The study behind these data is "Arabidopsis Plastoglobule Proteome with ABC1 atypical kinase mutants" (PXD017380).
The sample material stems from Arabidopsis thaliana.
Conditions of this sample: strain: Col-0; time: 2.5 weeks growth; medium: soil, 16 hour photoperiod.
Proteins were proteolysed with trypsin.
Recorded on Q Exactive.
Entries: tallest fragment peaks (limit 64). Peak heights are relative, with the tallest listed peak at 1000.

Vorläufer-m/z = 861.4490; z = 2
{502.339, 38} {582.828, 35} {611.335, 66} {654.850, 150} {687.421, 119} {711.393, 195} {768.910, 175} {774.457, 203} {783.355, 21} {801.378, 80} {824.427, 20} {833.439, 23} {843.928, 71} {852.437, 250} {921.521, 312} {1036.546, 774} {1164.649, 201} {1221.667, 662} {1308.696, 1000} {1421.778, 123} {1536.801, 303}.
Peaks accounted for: 502.339 [y4], 687.421 [y6 +GQ], 774.457 [y7 +S], 921.521 [y8 +F], 1036.546 [y9 +D], 1164.649 [y10 +K], 582.828 [y10++], 1221.667 [y11 +G], 611.335 [y11++], 1308.696 [y12 +S], 654.850 [y12++], 1421.778 [y13 +L], 711.393 [y13++], 1536.801 [y14 +D], 768.910 [y14++], 801.378 [b8], 824.427 [y15-NH3++], 783.355 [b8-H2O], 852.437 [parent-H2O++]
Top candidate: GQDLSGKDFSGQTLIR
Estimated confidence: secure
PTMs: none
Molecular formula: C73H120N22O26
Calculated monoisotopic mass: 1720.8744 Da
Measured neutral mass: 1720.883 Da